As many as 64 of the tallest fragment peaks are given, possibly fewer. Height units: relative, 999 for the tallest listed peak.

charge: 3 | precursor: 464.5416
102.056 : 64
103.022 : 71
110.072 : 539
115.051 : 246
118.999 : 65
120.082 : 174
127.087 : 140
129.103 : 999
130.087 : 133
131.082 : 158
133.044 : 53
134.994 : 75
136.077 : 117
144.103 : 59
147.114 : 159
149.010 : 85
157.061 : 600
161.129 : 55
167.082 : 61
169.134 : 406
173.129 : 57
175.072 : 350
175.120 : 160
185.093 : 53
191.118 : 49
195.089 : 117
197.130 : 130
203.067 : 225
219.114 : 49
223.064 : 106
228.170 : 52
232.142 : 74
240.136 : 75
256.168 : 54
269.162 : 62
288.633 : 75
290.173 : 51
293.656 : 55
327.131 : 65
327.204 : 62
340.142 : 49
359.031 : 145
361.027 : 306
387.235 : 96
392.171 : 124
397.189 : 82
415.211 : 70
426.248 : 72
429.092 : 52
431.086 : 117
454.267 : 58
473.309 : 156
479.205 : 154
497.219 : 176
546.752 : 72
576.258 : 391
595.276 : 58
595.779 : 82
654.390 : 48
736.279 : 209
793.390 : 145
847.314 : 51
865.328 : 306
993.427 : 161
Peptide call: SDPVKEC(cam)PSC(cam)GR (confidence 99%)
Chemical formula: C54H90N18O21S2
Calculated mass: 1390.5969 Da
Mass error: +4.3 ppm
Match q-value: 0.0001
From protein: Putative regulatory protein FmdB zinc ribbon domain-containing protein (KsCSTR_02680, Q1PY58)
Protein's organism: Kuenenia stuttgartiensis
Marked peaks:
y5	576.258
a2	175.072
y7	865.328
b2	203.067
y8²⁺	497.219
y8	993.427
y1	175.120
y4	479.205
y3	392.171
y10³⁺	397.189
y10²⁺ M+1	595.779
y5²⁺	288.633
y2	232.142
y9²⁺	546.752
imm. E	102.056
int(PVKE)	454.267
y10²⁺	595.276
imm. C(cam)	133.044
y7-H2O	847.314

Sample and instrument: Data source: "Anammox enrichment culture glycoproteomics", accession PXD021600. Organisms in this study: Candidatus Kuenenia stuttgartensis and Candidatus Brocadia sapporoensis. Experimental condition: material: enrichment culture biomass. Cleaved with trypsin. The instrument was Q Exactive, and the fragmentation method was HCD.